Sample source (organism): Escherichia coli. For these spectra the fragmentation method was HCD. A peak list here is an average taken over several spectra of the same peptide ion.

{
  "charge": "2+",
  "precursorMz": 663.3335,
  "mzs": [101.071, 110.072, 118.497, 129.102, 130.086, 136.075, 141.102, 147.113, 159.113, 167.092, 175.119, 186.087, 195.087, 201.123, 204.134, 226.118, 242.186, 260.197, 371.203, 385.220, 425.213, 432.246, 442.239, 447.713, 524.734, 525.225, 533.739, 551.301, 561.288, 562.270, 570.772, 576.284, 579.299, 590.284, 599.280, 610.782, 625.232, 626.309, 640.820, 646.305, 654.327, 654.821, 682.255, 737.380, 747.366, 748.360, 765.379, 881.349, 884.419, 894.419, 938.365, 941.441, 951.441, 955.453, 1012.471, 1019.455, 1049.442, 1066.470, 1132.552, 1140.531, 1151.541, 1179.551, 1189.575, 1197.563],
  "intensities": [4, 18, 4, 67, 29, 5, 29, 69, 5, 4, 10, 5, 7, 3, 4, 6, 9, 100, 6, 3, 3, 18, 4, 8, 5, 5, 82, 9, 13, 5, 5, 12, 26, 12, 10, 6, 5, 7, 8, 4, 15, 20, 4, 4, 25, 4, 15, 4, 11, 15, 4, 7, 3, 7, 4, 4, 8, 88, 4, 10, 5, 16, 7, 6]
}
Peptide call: KGQAH[Carbamidomethyl]WEGDIK, 75%; alternatively K[Carbamidomethyl]GQAHWEGDIK, 15%; alternatively [Carbamidomethyl]-KGQAHWEGDIK, 10%
The doubt is over which residue is modified.
Assigned peaks, taking the likeliest candidate: immonium Q (101.071) | immonium H (110.072) | y1-H2O (129.102) | y1-NH3 (130.086) | y1 (147.113) | internal GQ (186.087) | y2-H2O (242.186) | y2 (260.197) | b4 (385.220) | y4 (432.246) | b7^2 (447.713) | b9-H2O^2 (524.734) | b9-NH3^2 (525.225) | b9^2 (533.739) | a5 (551.301) | y5 (561.288) | b5-NH3 (562.270) | y9^2 (570.772) | b5 (579.299) | b10^2 (590.284) | y10^2 (599.280) | parent-H2O^2 (654.327) | parent-NH3^2 (654.821) | a6 (737.380) | y6 (747.366) | b6-NH3 (748.360) | b6 (765.379) | b7 (894.419) | y7 (941.441) | b8 (951.441) | y8 (1012.471) | b9-NH3 (1049.442) | b9 (1066.470) | y9 (1140.531) | b10 (1179.551) | y10 (1197.563)